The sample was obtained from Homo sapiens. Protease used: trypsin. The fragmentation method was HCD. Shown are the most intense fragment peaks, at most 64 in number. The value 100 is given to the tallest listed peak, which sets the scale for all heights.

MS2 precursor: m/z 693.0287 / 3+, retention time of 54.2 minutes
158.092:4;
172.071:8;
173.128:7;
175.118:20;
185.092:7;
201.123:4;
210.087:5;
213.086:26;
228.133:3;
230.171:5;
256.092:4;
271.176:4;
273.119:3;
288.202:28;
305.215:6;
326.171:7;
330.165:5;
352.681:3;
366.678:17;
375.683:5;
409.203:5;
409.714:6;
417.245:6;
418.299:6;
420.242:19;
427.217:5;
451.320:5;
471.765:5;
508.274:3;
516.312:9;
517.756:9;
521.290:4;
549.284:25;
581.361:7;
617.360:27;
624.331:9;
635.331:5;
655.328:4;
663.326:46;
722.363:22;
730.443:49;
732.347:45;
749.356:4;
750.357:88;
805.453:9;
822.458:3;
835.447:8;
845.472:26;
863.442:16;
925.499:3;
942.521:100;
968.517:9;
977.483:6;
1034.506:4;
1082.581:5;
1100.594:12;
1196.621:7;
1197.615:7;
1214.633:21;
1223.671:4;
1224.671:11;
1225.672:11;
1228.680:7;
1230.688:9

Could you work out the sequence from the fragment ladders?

Precursor m/z = 693.0287, charge = 3+, neutral mass = 2076.064 Da.

The y ladder begins at 19.018 (water plus a proton) and is read from the C-terminus:
y1 175.118: +156.100 = R
y2 288.202: +113.084 = L/I
y3 417.245: +129.043 = E
y4 516.312: +99.067 = V
y5 617.360: +101.048 = T
y6 730.443: +113.083 = L/I
y7 845.472: +115.029 = D
y8 942.521: +97.049 = P
y10 1100.594: +158.073 = maybe A + S, or G + T; order not shown
y11 1214.633: +114.039 = N
Between the last y ion and the whole peptide (MH+): 862.44 = a gap, not read here

b fragments, read from the N-terminus, starting with one proton (1.007):
b1 420.242: +419.235 = D with the terminal +304.21
b2 549.284: +129.042 = E
b3 663.326: +114.042 = N
b4 750.357: +87.031 = S
b5 863.442: +113.085 = L/I
b6 977.483: +114.041 = N
b7 1034.506: +57.023 = G

The complement of y 942.521 lies 101.05 from b 1034.506: T

The matched peptide reads [+304.2071]-DENSINGTPDITVEIR and has a calculated mass of 2076.066 Da. Caveat: nothing in these steps tells L from I.

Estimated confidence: 99%
Fragment ions:
y1-NH3+: 158.092
int NG: 172.071
int SI-CO: 173.128
y1+: 175.118
int PD-CO: 185.092
int SI: 201.123
int PD: 213.086
int IN: 228.133
y2-NH3+: 271.176
int NGT: 273.119
y2+: 288.202
intact tag: 305.215
int PDI: 326.171
int DIT: 330.165
y3+: 417.245
b1+: 420.242
int TPDI: 427.217
y8++: 471.765
y4+: 516.312
a2+: 521.290
b2+: 549.284
y5+: 617.360
a3+: 635.331
int PDITVE: 655.328
b3+: 663.326
a4+: 722.363
y6+: 730.443
b4-H2O+: 732.347
b4+: 750.357
a5+: 835.447
y7+: 845.472
b5+: 863.442
y8-NH3+: 925.499
y8+: 942.521
b6+: 977.483
b7+: 1034.506
y10-H2O+: 1082.581
y10+: 1100.594
y11-H2O+: 1196.621
y11-NH3+: 1197.615
y11+: 1214.633